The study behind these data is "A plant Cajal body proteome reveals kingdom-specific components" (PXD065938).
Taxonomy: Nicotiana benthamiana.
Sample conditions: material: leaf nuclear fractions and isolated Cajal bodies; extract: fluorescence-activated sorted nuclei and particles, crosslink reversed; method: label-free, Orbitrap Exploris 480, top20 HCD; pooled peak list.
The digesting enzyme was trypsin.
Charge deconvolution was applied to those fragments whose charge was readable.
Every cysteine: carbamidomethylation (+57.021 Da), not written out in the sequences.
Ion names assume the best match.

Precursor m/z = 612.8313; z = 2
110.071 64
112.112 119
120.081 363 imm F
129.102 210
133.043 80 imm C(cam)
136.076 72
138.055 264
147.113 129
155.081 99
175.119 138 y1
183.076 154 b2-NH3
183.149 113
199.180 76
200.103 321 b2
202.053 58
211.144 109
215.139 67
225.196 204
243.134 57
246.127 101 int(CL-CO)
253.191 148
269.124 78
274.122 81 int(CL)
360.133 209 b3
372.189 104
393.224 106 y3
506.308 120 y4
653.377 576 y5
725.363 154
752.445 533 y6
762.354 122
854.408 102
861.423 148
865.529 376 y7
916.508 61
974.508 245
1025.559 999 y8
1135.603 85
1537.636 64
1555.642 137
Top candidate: AQCLVFLAFR - 0.99
PTMs: only the fixed ones | Formula: C57H89N15O13S | Monoisotopic mass: 1223.6485 Da | Explained intensity: 57% | Backbone bonds with an ion: 7 of 9 | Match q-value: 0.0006 | Residues the ladder does not order: A1-Q2, A8-F9